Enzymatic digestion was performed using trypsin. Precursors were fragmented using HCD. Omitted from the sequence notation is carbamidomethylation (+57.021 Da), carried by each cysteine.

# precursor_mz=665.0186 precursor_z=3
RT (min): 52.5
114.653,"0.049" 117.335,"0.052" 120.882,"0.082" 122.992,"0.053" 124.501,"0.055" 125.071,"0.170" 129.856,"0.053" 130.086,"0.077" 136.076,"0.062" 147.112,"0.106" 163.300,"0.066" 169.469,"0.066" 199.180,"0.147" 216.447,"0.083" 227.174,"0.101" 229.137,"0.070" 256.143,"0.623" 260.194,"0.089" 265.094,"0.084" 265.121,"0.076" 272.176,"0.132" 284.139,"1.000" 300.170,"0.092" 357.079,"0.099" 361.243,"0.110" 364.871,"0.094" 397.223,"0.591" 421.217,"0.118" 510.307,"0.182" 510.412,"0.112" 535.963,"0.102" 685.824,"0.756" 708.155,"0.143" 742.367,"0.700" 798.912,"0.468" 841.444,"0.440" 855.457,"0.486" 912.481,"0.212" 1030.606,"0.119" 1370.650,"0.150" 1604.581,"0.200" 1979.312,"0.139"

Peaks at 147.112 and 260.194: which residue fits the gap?
Subtraction gives 113.082, which matches the residue mass of leucine or isoleucine (L/I) (113.084).

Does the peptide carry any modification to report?
No, none to report.

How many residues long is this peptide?
Peptide length = 18 residues.

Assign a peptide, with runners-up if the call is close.
PWLLLGSQDAAHDLDTLK
Match probability: 0.90

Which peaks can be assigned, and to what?
130.09 → y1-NH3
147.11 → y1
199.18 → LL-CO internal
227.17 → LL internal
256.14 → a2
260.19 → y2
272.18 → WL-CO internal
284.14 → b2
300.17 → WL internal
361.24 → y3
397.22 → b3
421.22 → y7²⁺
510.31 → b4
685.82 → y13²⁺
742.37 → y14²⁺
798.91 → y15²⁺
841.44 → y7
855.46 → y16²⁺
912.48 → y8
1370.65 → y13

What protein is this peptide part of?
Dual specificity protein phosphatase 19 (DUSP19, Q8WTR2), residues 71 to 88.